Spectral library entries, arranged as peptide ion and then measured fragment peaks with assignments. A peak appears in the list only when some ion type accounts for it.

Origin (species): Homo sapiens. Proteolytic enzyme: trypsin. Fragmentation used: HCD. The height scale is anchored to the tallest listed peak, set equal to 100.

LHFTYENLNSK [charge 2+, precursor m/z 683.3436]
110.0718:63 immonium H
120.0813:28 immonium F
129.1026:88 y1-H2O
130.0866:22 y1-NH3
136.0759:31 immonium Y
147.1131:30 y1
223.1557:21 a2
234.1449:13 y2
251.1506:100 b2
285.1341:14 internal HF
348.1873:15 y3
398.2190:26 b3
461.2712:5 y4
617.7935:10 y10-H2O++
626.8024:22 y10++
674.3460:16 prec-H2O++
704.3564:6 y6
867.4178:12 y7
905.4134:10 b7
968.4708:28 y8
1098.5100:5 y9-NH3
1115.5382:55 y9
Estimated confidence: very strong

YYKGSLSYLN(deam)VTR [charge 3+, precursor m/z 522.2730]
136.0756:100 immonium Y
158.0918:4 y1-NH3
173.1291:4 internal SL-CO
175.1190:26 y1
201.1229:6 internal SL
259.1396:8 y2-NH3
276.1665:9 y2
299.1385:8 a2
375.2348:32 y3
490.2615:89 y4
603.3463:47 y5
712.3636:5 b6
766.4096:14 y6
781.3861:7 b7-H2O
799.3982:12 b7
853.4380:7 y7
962.4547:10 b8
Estimated confidence: very strong